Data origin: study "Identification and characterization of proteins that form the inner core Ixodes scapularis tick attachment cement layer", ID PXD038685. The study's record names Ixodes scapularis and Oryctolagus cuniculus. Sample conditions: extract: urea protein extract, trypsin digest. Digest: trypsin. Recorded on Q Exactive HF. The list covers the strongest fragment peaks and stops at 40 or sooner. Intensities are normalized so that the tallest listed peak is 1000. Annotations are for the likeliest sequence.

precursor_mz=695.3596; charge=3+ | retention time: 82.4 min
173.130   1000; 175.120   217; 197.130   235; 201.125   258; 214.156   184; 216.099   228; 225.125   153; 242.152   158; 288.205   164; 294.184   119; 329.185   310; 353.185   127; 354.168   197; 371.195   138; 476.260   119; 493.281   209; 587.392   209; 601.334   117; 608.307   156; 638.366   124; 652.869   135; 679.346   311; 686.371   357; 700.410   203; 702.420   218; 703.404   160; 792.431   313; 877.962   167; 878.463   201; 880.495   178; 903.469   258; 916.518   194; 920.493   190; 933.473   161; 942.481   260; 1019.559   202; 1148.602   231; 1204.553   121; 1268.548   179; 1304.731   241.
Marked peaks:
m/z 173.130: a2+
m/z 175.120: y1+
m/z 201.125: b2+
m/z 288.205: y2+
m/z 587.392: y5+
m/z 652.869: y11++
m/z 702.420: y6+
m/z 877.962: y15++
m/z 878.463: y15++ 13C
m/z 916.518: y8+
m/z 933.473: y16-H2O++
m/z 942.481: y16++
m/z 1304.731: y11+
Best hit: SIEGYETPYKDVDVVTIR
Assignment confidence: 90%
Competing matches: nothing close
Modified residues: none
Precursor mass error: +4.6 ppm
Matched intensity: 39%
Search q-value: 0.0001
Protein: Isocitrate dehydrogenase [NAD] subunit, mitochondrial (IscW_ISCW004116, B7PHM9)
Position in protein: 124-141
Stretches of unproven order: S1-I2, G4-T7, P8-K10, D11-V12, V14-T16
Apparently also in the isolation window: QLEVQLADAQFK [z=2] - b2+ 242.152, y2+ 294.184, b3+ 371.195, y4+ 493.281, y5+ 608.307, y6+ 679.346, y7+ 792.431, y8+ 920.493, y9+ 1019.559, y10+ 1148.602